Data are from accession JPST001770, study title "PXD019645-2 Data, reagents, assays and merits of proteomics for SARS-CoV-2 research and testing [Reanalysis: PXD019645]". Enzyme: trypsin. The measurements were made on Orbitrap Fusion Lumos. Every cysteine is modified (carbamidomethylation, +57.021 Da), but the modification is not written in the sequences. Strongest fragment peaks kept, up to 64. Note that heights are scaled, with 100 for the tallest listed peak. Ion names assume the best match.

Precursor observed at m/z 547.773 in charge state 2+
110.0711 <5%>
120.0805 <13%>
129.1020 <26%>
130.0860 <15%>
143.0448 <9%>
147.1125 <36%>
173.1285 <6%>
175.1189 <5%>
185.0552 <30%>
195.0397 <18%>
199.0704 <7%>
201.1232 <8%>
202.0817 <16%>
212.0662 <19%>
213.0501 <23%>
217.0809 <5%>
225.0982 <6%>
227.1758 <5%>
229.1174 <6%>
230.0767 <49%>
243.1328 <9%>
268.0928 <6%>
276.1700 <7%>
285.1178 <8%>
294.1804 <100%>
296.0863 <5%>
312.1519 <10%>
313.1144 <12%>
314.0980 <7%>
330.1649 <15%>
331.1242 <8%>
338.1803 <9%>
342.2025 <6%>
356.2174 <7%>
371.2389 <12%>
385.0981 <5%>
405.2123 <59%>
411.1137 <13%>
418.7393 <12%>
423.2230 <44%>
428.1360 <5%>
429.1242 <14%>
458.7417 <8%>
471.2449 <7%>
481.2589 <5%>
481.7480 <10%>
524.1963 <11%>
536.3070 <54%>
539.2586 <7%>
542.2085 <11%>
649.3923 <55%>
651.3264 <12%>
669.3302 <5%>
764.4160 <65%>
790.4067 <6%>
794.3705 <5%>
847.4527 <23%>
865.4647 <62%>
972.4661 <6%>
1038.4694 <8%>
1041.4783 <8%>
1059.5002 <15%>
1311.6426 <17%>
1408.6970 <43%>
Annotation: 120.0805: imm F; 129.1020: y1-H2O+; 130.0860: y1-NH3+; 147.1125: y1+; 199.0704: int(TD-H2O); 201.1232: int(DL-CO); 202.0817: a2+; 212.0662: b2-H2O+; 213.0501: b2-NH3+; 217.0809: int(TD); 227.1758: int(LI); 229.1174: int(DL); 230.0767: b2+; 243.1328: int(IE); 276.1700: y2-H2O+; 294.1804: y2+; 313.1144: b3-H2O+; 314.0980: b3-NH3+; 330.1649: int(TDL); 331.1242: b3+; 342.2025: int(DLI); 356.2174: int(LIE); 405.2123: y3-H2O+; 423.2230: y3+; 428.1360: b4-H2O+; 429.1242: b4-NH3+; 471.2449: int(DLIE); 481.7480: y8-NH3++; 536.3070: y4+; 539.2586: precursor-NH3++; 542.2085: b5-NH3+; 649.3923: y5+; 764.4160: y6+; 847.4527: y7-H2O+; 865.4647: y7+
Peptide call: DNTDLIEFK - almost certain, 99%
Molecular formula: C48H75N11O18 | Intensity explained: 73% | Cleavages seen: 7 of 8 | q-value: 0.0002 | Residues the ladder does not order: D1-N2
Probably co-isolated: HSLPFSLPSQMEPRPDVPR (4+, m/z 548.28): 175.1189: y1+; 225.0982: b2+; 338.1803: b3+; 371.2389: y3+; 669.3302: b6+; 1311.6426: y11+; 1408.6970: y12+